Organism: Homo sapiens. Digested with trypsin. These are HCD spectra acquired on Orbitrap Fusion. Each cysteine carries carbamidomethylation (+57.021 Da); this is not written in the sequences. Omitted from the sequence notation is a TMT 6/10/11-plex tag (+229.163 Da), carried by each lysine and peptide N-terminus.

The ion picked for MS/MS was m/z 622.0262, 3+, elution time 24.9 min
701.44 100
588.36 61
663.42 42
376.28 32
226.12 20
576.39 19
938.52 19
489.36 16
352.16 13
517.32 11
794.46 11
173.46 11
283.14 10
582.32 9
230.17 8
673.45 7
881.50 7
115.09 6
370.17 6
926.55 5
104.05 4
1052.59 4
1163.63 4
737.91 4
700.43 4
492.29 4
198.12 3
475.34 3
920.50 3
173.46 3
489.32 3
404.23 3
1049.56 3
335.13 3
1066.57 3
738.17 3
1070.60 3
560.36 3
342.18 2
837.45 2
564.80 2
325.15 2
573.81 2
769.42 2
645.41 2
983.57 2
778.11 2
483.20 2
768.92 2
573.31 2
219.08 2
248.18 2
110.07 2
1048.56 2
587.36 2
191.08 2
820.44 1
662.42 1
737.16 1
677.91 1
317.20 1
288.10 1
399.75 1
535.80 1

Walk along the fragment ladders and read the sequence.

In neutral form, the 3+ precursor at m/z 622.0262 has a mass of 1863.057 Da.

y ladder, starting at 19.018 for water plus a proton, read from the C-terminus:
y1 376.28: +357.26 = K(+229.16)
y2 489.36: +113.08 = L/I
y3 576.39: +87.03 = S
y4 663.42: +87.03 = S
y5 794.46: +131.04 = M
y6 881.50: +87.04 = S
y7 938.52: +57.02 = G
y8 1066.57: +128.05 = Q
y9 1163.63: +97.06 = P
Interval from the last y ion to the full peptide (MH+): 700.43 = an open gap

Stepping through the b ions from the N-terminus, beginning from a proton (1.007):
b1 317.20: +316.19 = S with the terminal +229.16
b2 404.23: +87.03 = S
b3 517.32: +113.09 = L/I
b4 588.36: +71.04 = A
b5 701.44: +113.08 = L/I
b7 926.55: +225.11 = a mass that would fit P + Q
b8 983.57: +57.02 = G
b9 1070.60: +87.03 = S

The assignment is SSIALPQGSMSSIK, and calculation gives its mass as 1863.054 Da. Telling L from I takes more than these masses.

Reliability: 99%
What each peak is: 104.05 immonium M, 191.08 SM-CO internal, 198.12 PQ-CO internal, 219.08 SM internal, 226.12 PQ internal, 230.17 tag ion, 283.14 PQG internal, 317.20 b1, 370.17 PQGS internal, 376.28 y1, 404.23 b2, 489.32 a3, 489.36 y2, 517.32 b3, 560.36 a4, 573.31 y9-H2O(2+), 573.81 y9-NH3(2+), 576.39 y3, 582.32 y9(2+), 588.36 b4, 645.41 y4-H2O, 663.42 y4, 673.45 a5, 701.44 b5, 794.46 y5, 881.50 y6, 920.50 y7-H2O, 926.55 b7, 938.52 y7, 983.57 b8, 1048.56 y8-H2O, 1049.56 y8-NH3, 1052.59 b9-H2O, 1066.57 y8, 1070.60 b9, 1163.63 y9